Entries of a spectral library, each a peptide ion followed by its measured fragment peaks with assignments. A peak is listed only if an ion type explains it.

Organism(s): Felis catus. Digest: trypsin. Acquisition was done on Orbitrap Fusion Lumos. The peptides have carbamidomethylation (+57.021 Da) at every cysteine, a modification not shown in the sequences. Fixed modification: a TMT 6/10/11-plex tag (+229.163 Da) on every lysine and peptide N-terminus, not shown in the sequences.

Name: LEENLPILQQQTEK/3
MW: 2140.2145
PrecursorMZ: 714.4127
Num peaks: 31
101.071 5 Q immonium
183.149 13 internal-LP-CO
211.144 11 internal-LP
230.170 25 tag ion
242.149 7 internal-LQ
257.124 4 internal-QQ
324.228 5 internal-LPI
376.275 45 y1
422.739 5 y5-H2O²⁺
472.296 6 b2
486.769 4 y6-H2O²⁺
487.309 6 y2-H2O
505.318 22 y2
601.339 10 b3
606.365 43 y3
716.406 9 y4-H2O
717.398 11 y4-NH3
734.424 23 y4
800.470 20 a5
810.454 5 b5-H2O
828.465 100 b5
844.467 6 y5-H2O
845.456 12 y5-NH3
862.481 19 y5
925.518 11 b6
973.511 8 y6-NH3
990.539 11 y6
1010.603 7 a7
1038.600 40 b7
1103.620 5 y7
1151.685 11 b8
P(correct): 99%

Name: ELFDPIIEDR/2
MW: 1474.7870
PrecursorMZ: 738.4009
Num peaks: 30
112.086 2 R-NH3 immonium
120.080 2 F immonium
175.118 31 y1
183.149 4 internal-PI-CO
211.143 5 internal-PI
230.169 20 tag ion
243.133 2 internal-IE
273.118 3 y2-NH3
290.145 17 y2
331.217 10 a1
359.212 20 b1
444.302 4 a2
472.296 11 b2
515.241 2 y4-NH3
568.297 2 internal-PIIED
591.364 3 a3
619.364 8 b3
725.384 3 y6-NH3
729.393 2 parent-H2O²⁺
734.390 93 b4
742.407 100 y6
831.442 7 b5
857.435 2 y7
916.531 4 a6
944.525 13 b6
1004.503 4 y8
1057.607 3 b7
1117.587 7 y9
1186.650 4 b8
1301.668 4 b9
P(correct): 99%